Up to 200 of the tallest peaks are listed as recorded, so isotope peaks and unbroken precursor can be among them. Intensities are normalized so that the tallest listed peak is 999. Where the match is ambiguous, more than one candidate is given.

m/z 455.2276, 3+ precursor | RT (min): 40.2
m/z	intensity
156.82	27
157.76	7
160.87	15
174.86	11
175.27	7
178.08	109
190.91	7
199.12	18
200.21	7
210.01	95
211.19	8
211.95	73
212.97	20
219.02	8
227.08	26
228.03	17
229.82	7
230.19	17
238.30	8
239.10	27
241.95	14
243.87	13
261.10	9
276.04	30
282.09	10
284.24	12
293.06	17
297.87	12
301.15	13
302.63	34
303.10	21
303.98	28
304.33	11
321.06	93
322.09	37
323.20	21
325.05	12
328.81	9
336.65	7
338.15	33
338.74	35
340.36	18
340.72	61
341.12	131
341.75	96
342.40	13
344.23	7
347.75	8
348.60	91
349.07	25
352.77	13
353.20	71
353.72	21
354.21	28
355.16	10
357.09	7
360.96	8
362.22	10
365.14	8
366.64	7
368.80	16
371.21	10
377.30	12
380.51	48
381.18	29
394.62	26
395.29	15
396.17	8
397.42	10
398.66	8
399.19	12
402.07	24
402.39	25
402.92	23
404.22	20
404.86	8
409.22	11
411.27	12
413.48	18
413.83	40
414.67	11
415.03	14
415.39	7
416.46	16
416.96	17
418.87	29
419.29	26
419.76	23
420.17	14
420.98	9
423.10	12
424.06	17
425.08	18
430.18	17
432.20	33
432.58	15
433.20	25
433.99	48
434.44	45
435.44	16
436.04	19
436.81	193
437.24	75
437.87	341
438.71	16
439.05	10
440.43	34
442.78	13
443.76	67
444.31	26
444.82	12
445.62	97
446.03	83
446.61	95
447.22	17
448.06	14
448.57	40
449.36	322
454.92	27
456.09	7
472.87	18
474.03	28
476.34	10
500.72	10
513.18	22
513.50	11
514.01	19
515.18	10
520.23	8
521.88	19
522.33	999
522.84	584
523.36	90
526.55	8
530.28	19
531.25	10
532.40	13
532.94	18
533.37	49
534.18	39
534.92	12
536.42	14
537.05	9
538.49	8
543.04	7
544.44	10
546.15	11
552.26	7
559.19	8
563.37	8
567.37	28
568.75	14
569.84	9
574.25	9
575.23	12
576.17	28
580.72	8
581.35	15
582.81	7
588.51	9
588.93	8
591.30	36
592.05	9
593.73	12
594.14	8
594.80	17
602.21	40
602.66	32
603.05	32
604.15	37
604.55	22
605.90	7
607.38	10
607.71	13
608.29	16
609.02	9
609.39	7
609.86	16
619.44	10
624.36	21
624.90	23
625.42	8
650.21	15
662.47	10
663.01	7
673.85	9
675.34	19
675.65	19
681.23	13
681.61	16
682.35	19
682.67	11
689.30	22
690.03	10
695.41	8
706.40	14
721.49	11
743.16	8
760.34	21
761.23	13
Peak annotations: y4 = 533.37, y10^2 = 522.33, y10^3 = 348.60, b2 = 321.06, b5 = 576.17, b6 = 689.30, b7 = 760.34, precursor-H2O^3 = 449.36, b7 iso1 = 761.23
Proposed peptide: C(cam)C(cam)PSALAAVMKR
Match confidence: 0.99
PTMs: carbamidomethylation on C1 and carbamidomethylation on C2
Molecular formula: C55H98N18O16S3
Precursor mass error: +2.9 ppm
Explained intensity: 24%
Bond coverage: 5 of 11
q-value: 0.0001
Organism: Arabidopsis thaliana
Order not shown by the fragments: P3-A5, V9-R12

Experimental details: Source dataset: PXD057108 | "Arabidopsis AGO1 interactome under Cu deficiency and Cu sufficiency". The origin of the sample is Arabidopsis thaliana. Conditions of this sample: strain: Col-0; material: seedlings; time: 12 days growth; extract: Strep-Tactin affinity purification of TST-AGO1 complexes. The protease used was trypsin. Acquired on Orbitrap Fusion with CID. MS2 resolution: low (0.5 m/z tolerance).